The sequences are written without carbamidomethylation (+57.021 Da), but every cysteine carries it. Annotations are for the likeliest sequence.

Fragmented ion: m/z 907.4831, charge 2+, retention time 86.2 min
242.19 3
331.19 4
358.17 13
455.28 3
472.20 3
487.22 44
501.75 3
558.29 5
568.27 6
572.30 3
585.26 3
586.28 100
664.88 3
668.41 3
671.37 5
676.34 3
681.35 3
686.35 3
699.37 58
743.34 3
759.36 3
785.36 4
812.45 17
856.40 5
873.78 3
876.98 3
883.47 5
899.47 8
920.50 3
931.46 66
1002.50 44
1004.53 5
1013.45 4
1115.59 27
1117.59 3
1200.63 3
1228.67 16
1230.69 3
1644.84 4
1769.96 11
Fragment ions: b5 at 586.28, y9 at 931.46, b6 at 699.37, b4 at 487.22, y10 at 1002.50, y11 at 1115.59, b7 at 812.45, y12 at 1228.67, b3 at 358.17, b5-18 at 568.27, a6 at 671.37, b8 at 883.47, y11(2+) at 558.29, b6-18 at 681.35, y10(2+) at 501.75, int. EVII at 455.28, y6 at 676.34, int. PSASE at 472.20
Candidate: [Gln->pyro-Glu]-QFVEVIIAPSASEEALK
Reliability: fairly high, 90%
Elemental formula: C83H132N18O27; Calculated monoisotopic mass: 1812.9509 Da; Error: +0.4 ppm; Intensity explained: 83%; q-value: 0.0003; Protein: Bifunctional purine biosynthesis protein PurH (purH, Q8X611); Taxon: Escherichia coli; Measured neutral mass: 1812.952 Da; Residues the ladder does not order: Q1-V3, P9-A11, S12-K17

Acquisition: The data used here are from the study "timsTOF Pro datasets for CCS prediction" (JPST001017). The sample comes from Escherichia coli. Tryptic digest of Escherichia coli proteins was fractionated by strong cation exchange (SCX) StageTips and measured on a trapped ion mobility instrument. The data serve to test a model that predicts peptide collision cross section (CCS) values. The sample: run type: fraction series; extract: tryptic digest, SCX StageTip fractionation; fraction: SCX fraction 1. The protease used was trypsin. Note that the instrument was timsTOF Pro.